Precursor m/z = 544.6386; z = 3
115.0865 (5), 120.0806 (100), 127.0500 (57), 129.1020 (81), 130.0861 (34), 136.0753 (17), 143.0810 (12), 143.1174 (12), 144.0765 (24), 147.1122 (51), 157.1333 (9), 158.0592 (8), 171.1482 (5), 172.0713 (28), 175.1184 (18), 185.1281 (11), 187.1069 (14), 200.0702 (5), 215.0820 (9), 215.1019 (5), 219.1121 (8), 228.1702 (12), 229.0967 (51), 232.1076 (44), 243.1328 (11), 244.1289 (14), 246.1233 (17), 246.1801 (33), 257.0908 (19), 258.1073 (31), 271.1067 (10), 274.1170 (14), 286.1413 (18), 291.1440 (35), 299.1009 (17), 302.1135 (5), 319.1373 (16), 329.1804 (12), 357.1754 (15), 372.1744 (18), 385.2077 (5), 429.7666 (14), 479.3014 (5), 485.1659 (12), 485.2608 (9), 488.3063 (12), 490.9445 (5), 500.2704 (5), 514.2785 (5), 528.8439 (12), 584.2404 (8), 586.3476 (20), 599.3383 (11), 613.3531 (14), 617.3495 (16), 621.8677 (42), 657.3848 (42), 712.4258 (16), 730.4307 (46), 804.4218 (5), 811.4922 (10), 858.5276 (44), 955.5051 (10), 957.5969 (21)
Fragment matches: 147.1122 (y1 +K); 246.1801 (y2 +V); 488.3063 (y4 +EI); 617.3495 (y5 +E); 730.4307 (y6 +L); 858.5276 (y7 +K); 429.7666 (y7^2); 957.5969 (y8 +V); 479.3014 (y8^2); 586.3476 (y10^2 +DV); 621.8677 (y11^2 +A); 657.3848 (y12^2 +A); 172.0713 (b1 +(+57.02)-N); 319.1373 (b2 +F); 129.1020 (y1-H2O); 130.0861 (y1-NH3); 228.1702 (y2-H2O); 599.3383 (y5-H2O); 712.4258 (y6-H2O); 613.3531 (y11-NH3^2); 302.1135 (b2-NH3); 144.0765 (a1); 291.1440 (a2); 115.0865 (internal AA-CO); 143.0810 (internal AA); 187.1069 (internal DV-CO); 215.1019 (internal DV); 219.1121 (internal FA); 243.1328 (internal LE); 258.1073 (internal AAD); 286.1413 (internal ADV); 357.1754 (internal AADV); 372.1744 (internal LEE); 385.2077 (internal ADVV); 485.2608 (internal LEEI); 500.2704 (internal KLEE); 120.0806 (F immonium)
Top hit: (+57.02)-NFAADVVKLEEIVK - fairly confident, 85%; else anything else - doubtful, 15%
Modified residues: carbamidomethylation on the N-terminus | Chemical formula: C74H122N18O23 | Theoretical neutral mass: 1630.8930 Da | Intensity explained: 68% | Order not fixed by the main ion series: D5-V6, E11-I12

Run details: The sample analysed here came from Phaeodactylum tricornutum. enzyme=trypsin. Instrument used: Q Exactive Plus.